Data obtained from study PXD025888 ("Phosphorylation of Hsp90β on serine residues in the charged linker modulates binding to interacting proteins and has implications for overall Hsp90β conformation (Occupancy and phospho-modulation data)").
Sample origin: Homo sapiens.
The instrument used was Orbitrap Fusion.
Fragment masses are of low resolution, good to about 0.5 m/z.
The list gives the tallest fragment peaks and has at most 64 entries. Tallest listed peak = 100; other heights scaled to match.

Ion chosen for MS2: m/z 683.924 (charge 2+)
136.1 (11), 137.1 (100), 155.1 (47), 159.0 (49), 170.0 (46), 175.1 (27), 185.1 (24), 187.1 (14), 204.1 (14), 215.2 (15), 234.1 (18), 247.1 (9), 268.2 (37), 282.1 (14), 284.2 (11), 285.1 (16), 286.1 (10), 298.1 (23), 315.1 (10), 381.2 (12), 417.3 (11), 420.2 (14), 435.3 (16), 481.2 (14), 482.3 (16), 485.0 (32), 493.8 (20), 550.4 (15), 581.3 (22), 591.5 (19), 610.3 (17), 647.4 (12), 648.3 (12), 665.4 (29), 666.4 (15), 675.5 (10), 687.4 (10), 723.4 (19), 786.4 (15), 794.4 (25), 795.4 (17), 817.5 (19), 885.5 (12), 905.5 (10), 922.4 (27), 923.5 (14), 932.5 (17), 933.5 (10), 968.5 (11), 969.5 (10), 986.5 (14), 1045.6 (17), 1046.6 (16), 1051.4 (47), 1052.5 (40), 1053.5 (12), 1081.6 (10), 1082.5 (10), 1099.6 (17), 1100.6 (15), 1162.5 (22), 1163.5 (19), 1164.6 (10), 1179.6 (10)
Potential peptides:
1. ANK(+8.01)LDHVVTIIK(+8.01), high
Modified residues: a heavy SILAC label on K3 and a heavy SILAC label on K12
Chemical formula: C49[13C]12H107N13[15N]4O17
Calculated mass: 1365.8315 Da
Explained intensity: 37%
Protein's organism: Homo sapiens
Neutral mass: 1365.833 Da
Peak identities: 155.1 y1 | 268.2 y2 | 381.2 y3 | 482.3 y4 | 581.3 y5 | 817.5 y7 | 932.5 y8 | 1045.6 y9 | 591.5 y10^2 | 435.3 b4 | 687.4 b6 | 786.4 b7 | 885.5 b8 | 986.5 b9 | 1099.6 b10 | 137.1 y1-H2O | 417.3 b4-H2O | 968.5 b9-H2O | 1081.6 b10-H2O | 1082.5 b10-NH3 | 550.4 b5 or b10^2 | 933.5 y8 M+1